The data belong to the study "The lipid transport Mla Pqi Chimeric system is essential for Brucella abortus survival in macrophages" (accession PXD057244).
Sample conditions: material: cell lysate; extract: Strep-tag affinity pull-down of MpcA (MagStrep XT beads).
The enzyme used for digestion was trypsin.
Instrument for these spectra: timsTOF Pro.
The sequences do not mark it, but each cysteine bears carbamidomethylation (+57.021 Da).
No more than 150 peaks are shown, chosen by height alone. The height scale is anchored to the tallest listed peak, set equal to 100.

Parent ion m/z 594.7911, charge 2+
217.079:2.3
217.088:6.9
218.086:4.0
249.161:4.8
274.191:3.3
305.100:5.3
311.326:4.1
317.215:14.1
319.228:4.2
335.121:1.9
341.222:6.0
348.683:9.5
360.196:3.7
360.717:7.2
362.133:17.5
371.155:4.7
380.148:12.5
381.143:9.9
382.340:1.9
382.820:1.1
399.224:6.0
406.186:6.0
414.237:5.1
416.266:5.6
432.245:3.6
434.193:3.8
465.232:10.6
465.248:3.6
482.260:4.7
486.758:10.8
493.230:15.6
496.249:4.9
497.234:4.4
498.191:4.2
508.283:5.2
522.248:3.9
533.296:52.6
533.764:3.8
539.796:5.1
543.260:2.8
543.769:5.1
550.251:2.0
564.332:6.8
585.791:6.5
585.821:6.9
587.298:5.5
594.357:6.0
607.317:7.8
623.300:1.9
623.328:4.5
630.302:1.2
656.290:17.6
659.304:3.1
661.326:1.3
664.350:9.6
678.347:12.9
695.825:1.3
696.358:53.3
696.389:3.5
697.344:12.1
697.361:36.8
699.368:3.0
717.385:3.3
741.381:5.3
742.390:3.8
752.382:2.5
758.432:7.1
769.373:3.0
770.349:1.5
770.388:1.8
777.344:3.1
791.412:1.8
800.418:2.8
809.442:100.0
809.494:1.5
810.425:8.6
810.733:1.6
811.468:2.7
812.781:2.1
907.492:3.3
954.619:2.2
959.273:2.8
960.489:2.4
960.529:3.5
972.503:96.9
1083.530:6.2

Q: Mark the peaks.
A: 317.215 y3 +LGK, 432.245 y4 +D, 533.296 y5 +T, 696.358 y6 +Y, 348.683 y6++, 809.442 y7 +L, 972.503 y8 +Y, 486.758 y8++, 217.079 b2 +SE, 380.148 b3 +Y, 493.230 b4 +L, 656.290 b5 +Y, 414.237 y4-H2O, 678.347 y6-H2O, 1083.530 y9-H2O, 362.133 b3-H2O, 465.232 a4, 585.791 prec-H2O++, 697.361 y6 isotope

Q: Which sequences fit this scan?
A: SEYLYTDLGK
Confidence: 0.99

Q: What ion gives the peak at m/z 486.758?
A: The ion at m/z 486.758 is y8++, corresponding to the last 8 residues (YLYTDLGK), charge 2+.

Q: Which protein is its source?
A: Omp31-1, outer membrane protein, 31 kDa (omp31-1, F8WJS1), residues 220 to 229.

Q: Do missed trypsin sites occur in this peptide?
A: None present.

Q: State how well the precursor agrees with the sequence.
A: The m/z calculates to 594.7928, so the error is -2.8 ppm.